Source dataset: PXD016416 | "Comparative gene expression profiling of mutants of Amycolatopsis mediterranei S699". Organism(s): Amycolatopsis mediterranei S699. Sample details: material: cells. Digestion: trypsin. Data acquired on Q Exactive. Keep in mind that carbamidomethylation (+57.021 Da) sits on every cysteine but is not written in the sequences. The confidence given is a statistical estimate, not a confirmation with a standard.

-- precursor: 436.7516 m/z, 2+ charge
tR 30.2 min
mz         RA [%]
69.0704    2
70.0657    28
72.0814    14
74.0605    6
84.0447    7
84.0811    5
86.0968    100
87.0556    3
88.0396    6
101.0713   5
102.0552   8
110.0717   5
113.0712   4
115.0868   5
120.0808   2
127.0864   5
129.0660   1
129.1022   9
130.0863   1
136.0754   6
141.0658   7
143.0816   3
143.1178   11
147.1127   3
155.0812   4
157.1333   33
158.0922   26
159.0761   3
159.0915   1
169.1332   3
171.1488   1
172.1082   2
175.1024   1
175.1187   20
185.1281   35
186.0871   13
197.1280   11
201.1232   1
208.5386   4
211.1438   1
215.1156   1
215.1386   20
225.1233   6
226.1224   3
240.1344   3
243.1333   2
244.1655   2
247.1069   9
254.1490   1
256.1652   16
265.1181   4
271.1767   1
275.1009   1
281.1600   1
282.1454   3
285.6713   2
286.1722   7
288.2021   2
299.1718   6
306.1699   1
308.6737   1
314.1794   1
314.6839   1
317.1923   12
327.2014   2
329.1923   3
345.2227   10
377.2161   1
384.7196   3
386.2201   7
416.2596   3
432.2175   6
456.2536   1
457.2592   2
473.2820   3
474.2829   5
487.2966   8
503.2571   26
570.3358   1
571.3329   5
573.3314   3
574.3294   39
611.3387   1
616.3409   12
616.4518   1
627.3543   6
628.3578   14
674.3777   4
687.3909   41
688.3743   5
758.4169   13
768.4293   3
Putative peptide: NALSAQLR, high
Formula: C36H65N13O12
Calculated monoisotopic mass: 871.4876 Da
Matched intensity: 32%
Bond coverage: 6 of 7
Protein match: Enoyl-CoA hydratase (RAM_34200, A0A9R0UC17)
Neutral mass: 871.489 Da
Residues whose order the peaks leave open: N1-A2
Peaks accounted for:
84.0447,Imm-Q-NH3
86.0968,Imm-L/I
87.0556,a1
101.0713,Imm-Q
158.0922,a2
175.1187,y1
186.0871,b2
271.1767,a3
281.1600,b3-H2O
282.1454,b3-NH3
288.2021,y2
299.1718,b3
416.2596,y3
487.2966,y4
574.3294,y5
Probably mixed in: ELGPQGIR/2 at m/z 435.25, with b2 243.1333, y3 345.2227, y4 473.2820, y5 570.3358, y6 627.3543